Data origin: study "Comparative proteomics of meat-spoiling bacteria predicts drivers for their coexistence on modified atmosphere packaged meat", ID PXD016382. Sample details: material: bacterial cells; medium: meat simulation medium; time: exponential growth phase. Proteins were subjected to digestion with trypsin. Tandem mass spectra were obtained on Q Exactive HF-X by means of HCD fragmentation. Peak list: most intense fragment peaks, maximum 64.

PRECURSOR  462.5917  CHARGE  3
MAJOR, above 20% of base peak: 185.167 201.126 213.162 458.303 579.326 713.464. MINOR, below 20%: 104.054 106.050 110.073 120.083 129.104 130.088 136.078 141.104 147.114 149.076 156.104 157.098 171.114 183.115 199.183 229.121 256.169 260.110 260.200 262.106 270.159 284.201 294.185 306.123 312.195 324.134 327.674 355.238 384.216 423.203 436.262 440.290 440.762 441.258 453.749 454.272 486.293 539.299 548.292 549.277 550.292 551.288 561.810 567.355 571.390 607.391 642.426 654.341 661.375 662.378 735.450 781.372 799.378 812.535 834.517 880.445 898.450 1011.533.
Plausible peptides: {"DIGEHVQFTVLK": "almost certain, 99%"}
Error: +13.1 ppm; Bond coverage: 7 of 11; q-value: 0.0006; Order not shown by the fragments: D1-I2, G3-E4, F8-V10
Peaks accounted for:
| m/z | ion |
|---|---|
| 110.073 | immonium H |
| 120.083 | immonium F |
| 129.104 | y1-H2O |
| 130.088 | y1-NH3 |
| 147.114 | y1 |
| 201.126 | a2 |
| 229.121 | b2 |
| 260.200 | y2 |
| 306.123 | internal-GEH-H2O |
| 324.134 | internal-GEH |
| 423.203 | internal-GEHV |
| 486.293 | y8++ |
| 579.326 | y10++ |
| 607.391 | y5 |
| 735.450 | y6 |
| 834.517 | y7 |